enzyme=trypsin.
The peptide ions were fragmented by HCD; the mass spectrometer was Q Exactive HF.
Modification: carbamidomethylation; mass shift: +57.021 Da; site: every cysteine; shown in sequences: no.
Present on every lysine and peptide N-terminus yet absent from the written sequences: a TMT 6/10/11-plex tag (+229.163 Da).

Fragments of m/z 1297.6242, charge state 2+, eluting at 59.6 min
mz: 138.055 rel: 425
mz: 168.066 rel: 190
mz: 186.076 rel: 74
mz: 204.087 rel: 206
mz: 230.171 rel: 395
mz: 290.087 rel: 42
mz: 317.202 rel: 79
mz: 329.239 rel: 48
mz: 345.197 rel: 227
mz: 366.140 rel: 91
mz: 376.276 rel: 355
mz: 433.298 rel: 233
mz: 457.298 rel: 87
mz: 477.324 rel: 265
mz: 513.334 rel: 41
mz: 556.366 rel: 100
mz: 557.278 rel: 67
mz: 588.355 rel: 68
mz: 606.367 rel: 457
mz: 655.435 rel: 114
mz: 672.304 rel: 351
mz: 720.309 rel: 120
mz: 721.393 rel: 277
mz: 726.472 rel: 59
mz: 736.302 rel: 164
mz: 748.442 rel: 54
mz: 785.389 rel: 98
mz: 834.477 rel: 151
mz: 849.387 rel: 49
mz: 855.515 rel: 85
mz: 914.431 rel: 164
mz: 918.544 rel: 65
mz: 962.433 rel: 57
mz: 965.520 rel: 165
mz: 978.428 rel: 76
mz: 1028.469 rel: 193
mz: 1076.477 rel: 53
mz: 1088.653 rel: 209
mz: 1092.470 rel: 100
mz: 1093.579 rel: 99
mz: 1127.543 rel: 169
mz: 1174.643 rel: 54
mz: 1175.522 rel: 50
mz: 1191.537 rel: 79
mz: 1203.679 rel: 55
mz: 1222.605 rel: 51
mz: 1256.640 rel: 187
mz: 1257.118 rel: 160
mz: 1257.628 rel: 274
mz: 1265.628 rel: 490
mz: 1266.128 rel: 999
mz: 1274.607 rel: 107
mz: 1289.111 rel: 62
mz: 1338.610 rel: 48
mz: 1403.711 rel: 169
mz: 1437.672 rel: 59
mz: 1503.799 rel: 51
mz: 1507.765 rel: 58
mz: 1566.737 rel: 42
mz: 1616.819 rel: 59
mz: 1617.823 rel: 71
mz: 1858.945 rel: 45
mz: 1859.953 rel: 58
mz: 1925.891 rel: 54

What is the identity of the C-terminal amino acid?
Residue: lysine (K).

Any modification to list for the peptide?
Yes, it has oxidation on M2.

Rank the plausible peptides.
1) DM(+15.99)EDLENVFYQMIDETK 99%

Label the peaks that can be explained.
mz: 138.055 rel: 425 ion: ?
mz: 168.066 rel: 190 ion: ?
mz: 186.076 rel: 74 ion: ?
mz: 204.087 rel: 206 ion: ?
mz: 230.171 rel: 395 ion: intact tag
mz: 290.087 rel: 42 ion: ?
mz: 317.202 rel: 79 ion: a1
mz: 329.239 rel: 48 ion: ?
mz: 345.197 rel: 227 ion: b1
mz: 366.140 rel: 91 ion: ?
mz: 376.276 rel: 355 ion: y1
mz: 433.298 rel: 233 ion: ?
mz: 457.298 rel: 87 ion: ?
mz: 477.324 rel: 265 ion: y2
mz: 513.334 rel: 41 ion: ?
mz: 556.366 rel: 100 ion: ?
mz: 557.278 rel: 67 ion: b3-CH4SO
mz: 588.355 rel: 68 ion: y3-H2O
mz: 606.367 rel: 457 ion: y3
mz: 655.435 rel: 114 ion: ?
mz: 672.304 rel: 351 ion: b4-CH4SO
mz: 720.309 rel: 120 ion: ?
mz: 721.393 rel: 277 ion: y4
mz: 726.472 rel: 59 ion: ?
mz: 736.302 rel: 164 ion: b4
mz: 748.442 rel: 54 ion: ?
mz: 785.389 rel: 98 ion: b5-CH4SO
mz: 834.477 rel: 151 ion: y5
mz: 849.387 rel: 49 ion: b5
mz: 855.515 rel: 85 ion: ?
mz: 914.431 rel: 164 ion: b6-CH4SO
mz: 918.544 rel: 65 ion: ?
mz: 962.433 rel: 57 ion: ?
mz: 965.520 rel: 165 ion: y6
mz: 978.428 rel: 76 ion: b6
mz: 1028.469 rel: 193 ion: b7-CH4SO
mz: 1076.477 rel: 53 ion: ?
mz: 1088.653 rel: 209 ion: ?
mz: 1092.470 rel: 100 ion: b7
mz: 1093.579 rel: 99 ion: y7
mz: 1127.543 rel: 169 ion: b8-CH4SO
mz: 1174.643 rel: 54 ion: ?
mz: 1175.522 rel: 50 ion: ?
mz: 1191.537 rel: 79 ion: b8
mz: 1203.679 rel: 55 ion: ?
mz: 1222.605 rel: 51 ion: ?
mz: 1256.640 rel: 187 ion: y8
mz: 1257.118 rel: 160 ion: ?
mz: 1257.628 rel: 274 ion: ?
mz: 1265.628 rel: 490 ion: parent-CH4SO²⁺
mz: 1266.128 rel: 999 ion: parent-CH4SO²⁺+i
mz: 1274.607 rel: 107 ion: b9-CH4SO
mz: 1289.111 rel: 62 ion: parent-NH3²⁺
mz: 1338.610 rel: 48 ion: b9
mz: 1403.711 rel: 169 ion: y9
mz: 1437.672 rel: 59 ion: b10-CH4SO
mz: 1503.799 rel: 51 ion: ?
mz: 1507.765 rel: 58 ion: ?
mz: 1566.737 rel: 42 ion: ?
mz: 1616.819 rel: 59 ion: y11
mz: 1617.823 rel: 71 ion: y11+i
mz: 1858.945 rel: 45 ion: y13
mz: 1859.953 rel: 58 ion: y13+i
mz: 1925.891 rel: 54 ion: ?

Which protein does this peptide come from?
Complement factor B (Cfb, P04186), residues 454 to 470 (shared; other genes: 1).

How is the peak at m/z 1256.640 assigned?
You are looking at y8 at m/z 1256.640, which corresponds to the last 8 residues (YQMIDETK), charge 1+.